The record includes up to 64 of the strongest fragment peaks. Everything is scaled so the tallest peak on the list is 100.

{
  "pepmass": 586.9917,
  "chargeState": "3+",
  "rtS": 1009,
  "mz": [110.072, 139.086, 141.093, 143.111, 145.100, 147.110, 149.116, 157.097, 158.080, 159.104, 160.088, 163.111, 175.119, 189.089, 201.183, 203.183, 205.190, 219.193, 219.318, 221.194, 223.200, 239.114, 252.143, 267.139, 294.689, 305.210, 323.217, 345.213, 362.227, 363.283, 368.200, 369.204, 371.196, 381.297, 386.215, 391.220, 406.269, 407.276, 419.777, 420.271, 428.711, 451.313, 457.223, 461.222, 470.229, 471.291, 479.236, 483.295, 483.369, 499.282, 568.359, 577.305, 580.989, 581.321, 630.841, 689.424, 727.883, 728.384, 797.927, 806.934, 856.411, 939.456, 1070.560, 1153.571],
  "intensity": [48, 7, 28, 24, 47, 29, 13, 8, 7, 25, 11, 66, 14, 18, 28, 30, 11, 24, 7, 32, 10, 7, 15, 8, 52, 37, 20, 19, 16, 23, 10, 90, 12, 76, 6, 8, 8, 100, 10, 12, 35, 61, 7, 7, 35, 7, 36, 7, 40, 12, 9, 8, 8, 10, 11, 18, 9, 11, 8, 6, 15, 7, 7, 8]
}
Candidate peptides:
1. [+304.2054]-GHGGAGDTLTHK[+304.2054] 99%
Mods: an iTRAQ 8-plex tag on the N-terminus and an iTRAQ 8-plex tag on K12; Chemical formula: C61[13C]14H123N23[15N]2O23; Theoretical neutral mass: 1757.9634 Da; Error: -5.8 ppm; Explained intensity: 33%
Annotated peaks:
110.072 → imm(H)
294.689 → y2^2
305.210 → intact tag
345.213 → y3^2
362.227 → b1
371.196 → b6^2
428.711 → b7^2
451.313 → y1
470.229 → b8-18^2
471.291 → a2
479.236 → b8^2
499.282 → b2
577.305 → b10-18^2
580.989 → parent-18^3
581.321 → parent-17^3
630.841 → y10^2
689.424 → y3
856.411 → b7
939.456 → b8-18
1070.560 → b9
1153.571 → b10-18

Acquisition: Taxon: Penaeus vannamei. Shrimp (Penaeus vannamei) were injected with dsRNA against interferon regulatory factor (PvIRF) or control EGFP dsRNA, then infected with white spot syndrome virus 12 h later. Hepatopancreas was collected 12 h after infection, pooled into three subgroups per group, and profiled by iTRAQ quantitative proteomics. Sample details: material: hepatopancreas; treatment: white spot syndrome virus infection; time: 12 h post infection. Proteins were digested with trypsin. Which instrument? Q Exactive HF.